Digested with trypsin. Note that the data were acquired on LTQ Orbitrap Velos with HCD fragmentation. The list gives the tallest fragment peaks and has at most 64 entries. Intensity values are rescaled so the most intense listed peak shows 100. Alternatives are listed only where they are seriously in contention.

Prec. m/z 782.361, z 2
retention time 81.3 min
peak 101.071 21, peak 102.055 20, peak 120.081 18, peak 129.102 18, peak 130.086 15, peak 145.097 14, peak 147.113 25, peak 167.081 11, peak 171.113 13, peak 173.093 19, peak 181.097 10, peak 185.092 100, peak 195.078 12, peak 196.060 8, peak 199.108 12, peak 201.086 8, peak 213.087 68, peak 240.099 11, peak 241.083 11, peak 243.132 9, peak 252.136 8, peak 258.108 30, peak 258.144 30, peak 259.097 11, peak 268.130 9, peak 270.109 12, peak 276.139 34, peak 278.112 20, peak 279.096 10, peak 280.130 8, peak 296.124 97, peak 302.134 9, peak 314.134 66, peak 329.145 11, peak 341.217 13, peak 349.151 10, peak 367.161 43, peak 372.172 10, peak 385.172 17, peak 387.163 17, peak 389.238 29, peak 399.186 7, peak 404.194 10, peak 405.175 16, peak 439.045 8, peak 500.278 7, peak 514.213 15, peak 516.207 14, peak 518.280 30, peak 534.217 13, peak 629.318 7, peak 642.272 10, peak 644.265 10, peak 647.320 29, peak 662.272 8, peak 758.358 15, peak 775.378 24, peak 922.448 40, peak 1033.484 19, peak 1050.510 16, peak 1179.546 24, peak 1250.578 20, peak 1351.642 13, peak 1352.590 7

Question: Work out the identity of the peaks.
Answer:
185.092  a2
296.124  b3-H2O
213.087  b2
314.134  b3
367.161  b4-H2O
922.448  y7
258.108  internal EQ
518.280  y4
258.144  y2-H2O
647.320  y5
389.238  y3
147.113  y1
775.378  y6
1179.546  y9
101.071  imm(Q)
1250.578  y10
102.055  imm(E)
173.093  internal TA
1033.484  y8-NH3
129.102  y1-H2O
120.081  imm(F)
385.172  b4
387.163  internal EQF-H2O
1050.510  y8
405.175  internal EQF
514.213  b5
130.086  y1-NH3
758.358  y6-NH3
145.097  internal TA-CO
171.113  internal PT-CO
1351.642  y11
534.217  internal FQEE
195.078  b2-H2O
199.108  internal PT
329.145  internal AEQ
240.099  internal EQ-H2O
181.097  internal PT-H2O
404.194  internal QFQ
642.272  b6
302.134  internal TAE
243.132  internal EL
201.086  internal AE
629.318  y5-H2O
399.186  internal PTAE

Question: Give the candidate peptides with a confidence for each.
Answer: DPTAEQFQEELEK
Certainty: 0.99

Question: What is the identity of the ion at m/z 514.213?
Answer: The ion b5 gives the peak at m/z 514.213; it corresponds to the first 5 residues (DPTAE), charge 1+.